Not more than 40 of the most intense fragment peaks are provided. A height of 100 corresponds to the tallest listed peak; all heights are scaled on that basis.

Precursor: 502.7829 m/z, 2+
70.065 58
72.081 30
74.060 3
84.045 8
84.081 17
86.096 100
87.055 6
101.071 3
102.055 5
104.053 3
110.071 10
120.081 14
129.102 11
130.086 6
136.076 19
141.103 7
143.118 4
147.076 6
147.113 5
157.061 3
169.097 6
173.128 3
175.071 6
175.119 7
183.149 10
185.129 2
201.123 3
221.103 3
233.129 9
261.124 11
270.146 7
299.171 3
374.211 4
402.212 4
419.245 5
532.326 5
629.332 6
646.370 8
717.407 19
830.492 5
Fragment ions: 175.119 = y1 +R, 419.245 = y3 +IM, 532.326 = y4 +I, 646.370 = y5 +N, 717.407 = y6 +A, 830.492 = y7 +I, 175.071 = b2 +SS, 157.061 = b2-18, 270.146 = b3-18, 147.076 = a2, 173.128 = internal-SI-28, 185.129 = internal-IA, 201.123 = internal-SI, 299.171 = internal-IAN, 86.096 = imm L/I, 87.055 = imm N, 104.053 = imm M
Proposed sequence: SSIANIIMR [0.55]; else SSIANLIMR [0.40]
The I/L forms fit the peaks equally well.
Neutral mass: 1003.551 Da

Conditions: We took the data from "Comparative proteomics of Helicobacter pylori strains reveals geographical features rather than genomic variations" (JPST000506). Conditions of this sample: organism: Helicobacter pylori. The enzyme used for digestion was trypsin.